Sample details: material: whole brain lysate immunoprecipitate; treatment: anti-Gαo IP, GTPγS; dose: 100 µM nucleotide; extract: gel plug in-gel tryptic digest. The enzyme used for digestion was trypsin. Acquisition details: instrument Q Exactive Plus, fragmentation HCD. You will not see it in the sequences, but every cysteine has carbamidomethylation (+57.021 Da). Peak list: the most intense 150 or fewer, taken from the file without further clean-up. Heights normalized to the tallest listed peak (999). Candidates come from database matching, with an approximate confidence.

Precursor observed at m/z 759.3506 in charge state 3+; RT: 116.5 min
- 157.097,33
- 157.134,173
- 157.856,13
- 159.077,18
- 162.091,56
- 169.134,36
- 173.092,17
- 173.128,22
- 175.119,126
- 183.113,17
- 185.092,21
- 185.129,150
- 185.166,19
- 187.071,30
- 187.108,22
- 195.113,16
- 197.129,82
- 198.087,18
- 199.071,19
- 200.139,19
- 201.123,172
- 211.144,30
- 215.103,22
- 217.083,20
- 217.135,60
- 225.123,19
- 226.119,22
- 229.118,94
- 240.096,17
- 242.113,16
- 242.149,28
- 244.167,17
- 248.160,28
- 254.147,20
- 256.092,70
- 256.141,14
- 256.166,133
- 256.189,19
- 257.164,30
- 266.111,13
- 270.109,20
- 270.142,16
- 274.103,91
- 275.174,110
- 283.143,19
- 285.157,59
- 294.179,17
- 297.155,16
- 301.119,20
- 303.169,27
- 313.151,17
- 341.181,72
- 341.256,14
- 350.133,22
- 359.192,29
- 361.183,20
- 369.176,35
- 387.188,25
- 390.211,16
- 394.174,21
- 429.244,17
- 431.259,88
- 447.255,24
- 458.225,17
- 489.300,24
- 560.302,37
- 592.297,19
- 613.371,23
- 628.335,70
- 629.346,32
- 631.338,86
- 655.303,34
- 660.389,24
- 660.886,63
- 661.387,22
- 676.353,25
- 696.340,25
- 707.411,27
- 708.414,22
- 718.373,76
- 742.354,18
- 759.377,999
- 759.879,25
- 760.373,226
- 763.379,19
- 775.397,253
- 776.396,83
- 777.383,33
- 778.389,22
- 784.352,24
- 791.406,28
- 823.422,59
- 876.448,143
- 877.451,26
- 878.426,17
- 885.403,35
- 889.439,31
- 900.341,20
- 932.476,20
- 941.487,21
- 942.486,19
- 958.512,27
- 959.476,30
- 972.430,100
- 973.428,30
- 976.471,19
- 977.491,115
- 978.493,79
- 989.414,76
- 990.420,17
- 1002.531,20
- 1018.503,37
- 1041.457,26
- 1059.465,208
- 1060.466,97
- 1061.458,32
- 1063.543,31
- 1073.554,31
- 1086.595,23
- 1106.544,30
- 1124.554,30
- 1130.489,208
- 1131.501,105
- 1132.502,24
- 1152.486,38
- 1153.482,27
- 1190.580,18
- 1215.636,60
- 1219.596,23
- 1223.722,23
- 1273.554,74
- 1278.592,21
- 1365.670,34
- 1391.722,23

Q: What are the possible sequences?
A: ALALDSCEEYFTTGSAEGNIK
ID confidence: 99%
Alternative assignments: n/a

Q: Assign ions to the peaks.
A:
431.259	y4
560.302	y5
631.338	y6
718.373	y7
775.397	y8
876.448	y9
977.491	y10
1124.554	y11
185.129	b2
256.166	b3
989.414	b9
1152.486	b10
959.476	y10-18
1106.544	y11-18
157.134	a2
285.157	int(GNI)
387.188	int(ALDS)
776.396	y8+i
877.451	y9+i
978.493	y10+i
990.420	b9+i
1153.482	b10+i

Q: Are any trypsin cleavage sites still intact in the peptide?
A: Missed sites: 0.